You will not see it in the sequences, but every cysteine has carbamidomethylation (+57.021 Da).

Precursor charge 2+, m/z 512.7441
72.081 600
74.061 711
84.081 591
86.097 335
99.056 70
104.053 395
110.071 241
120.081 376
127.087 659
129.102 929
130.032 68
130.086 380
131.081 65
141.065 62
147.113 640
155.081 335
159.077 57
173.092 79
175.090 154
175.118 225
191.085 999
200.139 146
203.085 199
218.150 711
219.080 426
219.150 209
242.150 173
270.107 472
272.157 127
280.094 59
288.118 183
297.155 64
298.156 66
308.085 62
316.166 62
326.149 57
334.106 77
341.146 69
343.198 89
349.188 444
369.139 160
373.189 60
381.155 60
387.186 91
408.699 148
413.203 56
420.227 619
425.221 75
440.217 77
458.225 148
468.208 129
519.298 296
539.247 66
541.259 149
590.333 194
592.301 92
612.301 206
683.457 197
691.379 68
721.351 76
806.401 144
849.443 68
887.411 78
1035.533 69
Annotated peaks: 147.113 = y1 +K, 218.150 = y2 +A, 349.188 = y3 +M, 420.227 = y4 +A, 519.298 = y5 +V, 590.333 = y6 +A, 691.379 = y7 +T, 806.401 = y8 +D, 219.080 = b2 +M[+15.9949]A, 334.106 = b3 +D, 129.102 = y1-H2O, 130.086 = y1-NH3, 200.139 = y2-H2O, 155.081 = b2-CH4SO, 270.107 = b3-CH4SO, 541.259 = b6-CH4SO, 612.301 = b7-CH4SO, 191.085 = a2, 242.150 = int(AVA), 288.118 = int(ADT), 343.198 = int(TAVA), 373.189 = int(AVAM), 387.186 = int(DTAV), 72.081 = imm V, 74.061 = imm T, 84.081 = imm K-NH3, 104.053 = imm M
Suggested sequence: M[+15.9949]ADTAVAMAK
Confidence: 99%
Not ruled out: none
Modifications: oxidation on M1; Elemental formula: C41H73N11O15S2; Calculated mass: 1023.4729 Da; Error: +0.7 ppm; Backbone bonds with an ion: 8 of 9; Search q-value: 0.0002; Order taken from the database: M1-A2

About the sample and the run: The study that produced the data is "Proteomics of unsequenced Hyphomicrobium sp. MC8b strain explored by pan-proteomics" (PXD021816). Taxon: Hyphomicrobium sp. MC8b. Sample conditions: strain: MC8b; material: cells; medium: mineral minimal medium; time: exponential phase; genome: PRJEB40967. Proteins were proteolysed with trypsin. Mass spectrometer: Q Exactive HF.